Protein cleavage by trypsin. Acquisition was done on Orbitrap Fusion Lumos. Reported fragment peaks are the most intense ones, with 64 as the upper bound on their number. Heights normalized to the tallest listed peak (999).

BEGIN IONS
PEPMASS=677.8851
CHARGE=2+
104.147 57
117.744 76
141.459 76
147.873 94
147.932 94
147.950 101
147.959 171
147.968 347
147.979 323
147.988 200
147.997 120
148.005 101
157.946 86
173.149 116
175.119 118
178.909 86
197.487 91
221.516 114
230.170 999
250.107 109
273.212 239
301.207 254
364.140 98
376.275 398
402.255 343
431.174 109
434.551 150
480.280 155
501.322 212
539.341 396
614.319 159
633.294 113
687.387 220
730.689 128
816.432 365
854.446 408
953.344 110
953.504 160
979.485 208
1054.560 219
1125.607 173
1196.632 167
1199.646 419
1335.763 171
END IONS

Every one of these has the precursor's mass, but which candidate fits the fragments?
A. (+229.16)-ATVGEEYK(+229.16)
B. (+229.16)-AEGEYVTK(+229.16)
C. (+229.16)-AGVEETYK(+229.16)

Option A.

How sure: 99%
Ions assigned: 376.28 (y1), 539.34 (y2), 854.45 (y5), 1054.56 (y7), 301.21 (b1), 402.26 (b2), 501.32 (b3), 687.39 (b5), 816.43 (b6), 979.49 (b7), 273.21 (a1), 230.17 (whole tag)